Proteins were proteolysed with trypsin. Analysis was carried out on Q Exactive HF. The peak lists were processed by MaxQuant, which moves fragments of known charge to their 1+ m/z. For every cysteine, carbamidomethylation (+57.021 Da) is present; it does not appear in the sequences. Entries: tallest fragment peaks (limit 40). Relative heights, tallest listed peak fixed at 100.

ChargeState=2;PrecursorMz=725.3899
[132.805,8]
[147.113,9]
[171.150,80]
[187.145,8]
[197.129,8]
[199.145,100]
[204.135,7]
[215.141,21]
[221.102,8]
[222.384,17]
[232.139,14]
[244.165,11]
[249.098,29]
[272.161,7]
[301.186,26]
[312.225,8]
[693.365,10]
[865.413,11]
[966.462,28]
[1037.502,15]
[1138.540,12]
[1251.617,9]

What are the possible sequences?
VVITATGDNTFVGR (prob. 99%)

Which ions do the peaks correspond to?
{"y(2)": 232.139, "y(6)": 693.365, "y(8)": 865.413, "y(9)": 966.462, "y(10)": 1037.502, "y(11)": 1138.540, "y(12)": 1251.617, "b(2)": 199.145, "b(3)": 312.225, "a(2)": 171.150}

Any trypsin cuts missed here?
None were missed.